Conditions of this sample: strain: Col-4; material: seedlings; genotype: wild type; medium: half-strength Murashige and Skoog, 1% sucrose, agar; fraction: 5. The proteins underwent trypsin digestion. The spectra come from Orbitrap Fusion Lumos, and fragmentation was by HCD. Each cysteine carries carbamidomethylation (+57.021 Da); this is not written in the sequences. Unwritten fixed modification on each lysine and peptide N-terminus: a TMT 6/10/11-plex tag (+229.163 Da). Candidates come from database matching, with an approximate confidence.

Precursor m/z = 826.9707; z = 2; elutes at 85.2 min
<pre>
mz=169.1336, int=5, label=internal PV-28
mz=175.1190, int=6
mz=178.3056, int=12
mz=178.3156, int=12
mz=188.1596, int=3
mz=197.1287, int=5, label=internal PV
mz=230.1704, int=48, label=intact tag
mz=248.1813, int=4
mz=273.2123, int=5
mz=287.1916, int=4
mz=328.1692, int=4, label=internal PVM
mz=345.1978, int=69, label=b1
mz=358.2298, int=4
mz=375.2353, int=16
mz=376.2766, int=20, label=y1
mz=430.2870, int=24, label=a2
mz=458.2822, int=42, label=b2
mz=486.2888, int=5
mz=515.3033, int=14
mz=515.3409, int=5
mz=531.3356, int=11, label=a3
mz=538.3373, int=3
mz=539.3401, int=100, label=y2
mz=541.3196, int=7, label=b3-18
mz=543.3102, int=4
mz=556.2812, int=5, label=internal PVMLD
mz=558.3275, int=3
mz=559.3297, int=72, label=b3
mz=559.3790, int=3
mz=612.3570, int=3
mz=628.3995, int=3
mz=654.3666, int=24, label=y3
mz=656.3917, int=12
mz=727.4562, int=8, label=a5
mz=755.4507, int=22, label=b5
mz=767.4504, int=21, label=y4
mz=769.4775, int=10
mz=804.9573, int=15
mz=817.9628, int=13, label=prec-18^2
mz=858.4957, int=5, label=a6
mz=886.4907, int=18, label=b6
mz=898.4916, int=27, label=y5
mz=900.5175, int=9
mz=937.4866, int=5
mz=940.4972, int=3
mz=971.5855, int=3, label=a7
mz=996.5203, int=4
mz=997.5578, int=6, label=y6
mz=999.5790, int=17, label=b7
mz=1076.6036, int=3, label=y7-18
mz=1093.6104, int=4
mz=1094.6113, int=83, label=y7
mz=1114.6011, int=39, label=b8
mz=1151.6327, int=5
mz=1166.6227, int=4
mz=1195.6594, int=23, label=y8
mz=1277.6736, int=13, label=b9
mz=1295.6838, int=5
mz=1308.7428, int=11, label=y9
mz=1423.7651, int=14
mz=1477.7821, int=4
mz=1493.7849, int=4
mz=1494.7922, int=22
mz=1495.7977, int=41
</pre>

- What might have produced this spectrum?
  1) DITPVMLDYK, probability 99%

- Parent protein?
  Phosphoserine aminotransferase 1, chloroplastic (PSAT1, Q96255), residues 287 to 296 (other genes whose proteins hold it: 6).

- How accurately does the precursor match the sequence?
  Theoretical m/z 826.9703; mass error +0.5 ppm.

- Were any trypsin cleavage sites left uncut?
  Missed cleavages: none.

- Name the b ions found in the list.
  b1, b2, b3, b5, b6, b7, b8 and b9.